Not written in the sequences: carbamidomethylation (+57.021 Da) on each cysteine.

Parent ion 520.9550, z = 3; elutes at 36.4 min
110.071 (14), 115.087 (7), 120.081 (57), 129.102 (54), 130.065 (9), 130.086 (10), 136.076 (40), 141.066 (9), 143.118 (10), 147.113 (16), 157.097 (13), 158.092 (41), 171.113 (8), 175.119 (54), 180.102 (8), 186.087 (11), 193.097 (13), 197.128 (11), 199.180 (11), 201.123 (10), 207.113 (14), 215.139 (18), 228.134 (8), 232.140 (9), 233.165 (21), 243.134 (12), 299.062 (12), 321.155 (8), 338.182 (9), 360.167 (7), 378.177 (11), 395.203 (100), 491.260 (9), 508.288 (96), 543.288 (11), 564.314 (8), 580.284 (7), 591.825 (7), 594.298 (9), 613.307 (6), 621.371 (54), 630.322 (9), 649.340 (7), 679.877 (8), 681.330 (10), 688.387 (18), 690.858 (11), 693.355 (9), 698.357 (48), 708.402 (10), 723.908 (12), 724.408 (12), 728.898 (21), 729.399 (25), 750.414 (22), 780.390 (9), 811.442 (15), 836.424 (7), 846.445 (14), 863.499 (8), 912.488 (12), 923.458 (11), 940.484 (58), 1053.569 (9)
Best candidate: NAQRLDLEILGYR
Probability correct: 99%
Other candidates: -
Elemental formula: C68H113N21O21 | Intensity explained: 60% | Bonds covered: 9 of 12 | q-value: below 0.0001 | Species: Aliivibrio salmonicida | Neutral mass: 1559.843 Da | Residues whose order the peaks leave open: Q3-D6
Annotated peaks: 175.119 = y1+, 338.182 = y2+, 395.203 = y3+, 508.288 = y4+, 621.371 = y5+, 750.414 = y6+, 863.499 = y7+, 688.387 = y11++, 723.908 = y12++, 186.087 = b2+, 698.357 = b6+, 811.442 = b7+, 940.484 = b8+, 1053.569 = b9+, 321.155 = y2-NH3+, 378.177 = y3-NH3+, 491.260 = y4-NH3+, 679.877 = y11-NH3++, 681.330 = b6-NH3+, 923.458 = b8-NH3+, 158.092 = a2+, 912.488 = a8+, 143.118 = internal LG-CO, 171.113 = internal LG, 215.139 = internal LE-CO, 243.134 = internal LE, 136.076 = Imm-Y, 724.408 = y12++ M+1

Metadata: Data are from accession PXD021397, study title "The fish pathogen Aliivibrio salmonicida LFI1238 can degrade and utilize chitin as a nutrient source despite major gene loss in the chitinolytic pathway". Species sampled: Aliivibrio salmonicida LFI1238. Sample conditions: strain: LFI1238; medium: minimal medium with 1% beta-chitin as sole carbon source; time: mid-exponential phase. The protease here was trypsin. Measured on Q Exactive (HCD).